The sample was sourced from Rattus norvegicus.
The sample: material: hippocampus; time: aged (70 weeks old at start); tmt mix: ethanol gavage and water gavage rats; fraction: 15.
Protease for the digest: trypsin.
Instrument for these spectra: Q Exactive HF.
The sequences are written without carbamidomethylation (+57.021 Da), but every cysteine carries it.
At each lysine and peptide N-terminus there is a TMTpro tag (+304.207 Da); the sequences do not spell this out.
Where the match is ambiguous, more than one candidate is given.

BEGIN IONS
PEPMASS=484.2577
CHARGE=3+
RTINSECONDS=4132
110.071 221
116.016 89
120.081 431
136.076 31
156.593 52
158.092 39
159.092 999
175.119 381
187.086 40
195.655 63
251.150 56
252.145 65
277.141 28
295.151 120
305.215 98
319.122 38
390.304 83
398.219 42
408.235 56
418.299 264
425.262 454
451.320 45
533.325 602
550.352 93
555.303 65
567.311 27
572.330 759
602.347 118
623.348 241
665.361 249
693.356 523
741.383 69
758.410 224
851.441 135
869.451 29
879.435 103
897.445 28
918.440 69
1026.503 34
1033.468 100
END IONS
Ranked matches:
- IDCWFLHR 0.99
Chemical formula: C61[13C]7H100N16[15N]2O15S | Monoisotopic mass: 1449.7512 Da | Explained intensity: 87% | Backbone bonds with an ion: 7 of 7 | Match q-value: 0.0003 | Taxon: Rattus norvegicus | Residues the ladder does not order: none
Peak identities:
  110.071 imm(H)
  120.081 imm(F)
  156.593 y2^2+
  158.092 y1-17
  159.092 imm(W)
  175.119 y1
  251.150 int LH
  295.151 y2-17
  305.215 cleaved tag
  390.304 a1
  398.219 int FLH
  408.235 y3-17
  418.299 b1
  425.262 y3
  533.325 b2
  555.303 y4-17
  572.330 y4
  665.361 a3
  693.356 b3
  741.383 y5-17
  758.410 y5
  851.441 a4
  879.435 b4
  918.440 y6
  1026.503 b5
  1033.468 y7